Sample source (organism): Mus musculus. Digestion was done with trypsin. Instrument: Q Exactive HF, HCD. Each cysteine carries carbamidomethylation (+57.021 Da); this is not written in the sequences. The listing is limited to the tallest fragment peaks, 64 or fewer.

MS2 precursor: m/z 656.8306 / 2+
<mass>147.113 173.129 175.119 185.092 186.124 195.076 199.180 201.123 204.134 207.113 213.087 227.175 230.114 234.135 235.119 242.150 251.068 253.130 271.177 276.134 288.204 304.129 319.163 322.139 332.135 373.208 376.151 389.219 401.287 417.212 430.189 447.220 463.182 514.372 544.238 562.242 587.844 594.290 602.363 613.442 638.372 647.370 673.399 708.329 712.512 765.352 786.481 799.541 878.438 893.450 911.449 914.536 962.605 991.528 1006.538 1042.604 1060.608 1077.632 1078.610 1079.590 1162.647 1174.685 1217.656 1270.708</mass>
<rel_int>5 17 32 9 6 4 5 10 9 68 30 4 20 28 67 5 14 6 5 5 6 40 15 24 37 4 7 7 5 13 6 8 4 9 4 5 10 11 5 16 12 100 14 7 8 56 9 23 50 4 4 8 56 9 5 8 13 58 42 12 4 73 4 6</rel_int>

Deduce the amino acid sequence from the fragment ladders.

A precursor at m/z 656.8306 with charge 2+ means a neutral mass of 1311.647 Da.

Start at 19.018 (water plus a proton) and follow the y series from the C-terminus:
y1 147.113: +128.095 = K
y2 204.134: +57.021 = G
y3 319.163: +115.029 = D
y4 447.220: +128.057 = Q
y5 594.290: +147.070 = F
y6 708.329: +114.039 = N
y7 765.352: +57.023 = G
y8 878.438: +113.086 = L/I
y9 991.528: +113.090 = L/I
The whole peptide (MH+) lies 321.13 above the last y ion, matching a stretch that the mass alone does not identify

Partial sequence: [321.13]LLGNFQDGK. Any L could be I.

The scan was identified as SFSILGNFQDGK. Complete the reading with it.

321.13: SFS, 321.132 by calculation
The peptide's calculated mass is 1311.646 Da.

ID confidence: 0.99
Identified fragments:
m/z 147.113: y1
m/z 204.134: y2
m/z 319.163: y3
m/z 447.220: y4
m/z 594.290: y5
m/z 708.329: y6
m/z 765.352: y7
m/z 878.438: y8
m/z 991.528: y9
m/z 322.139: b3
m/z 186.124: y2-H2O
m/z 430.189: y4-NH3
m/z 304.129: b3-H2O
m/z 417.212: b4-H2O
m/z 207.113: a2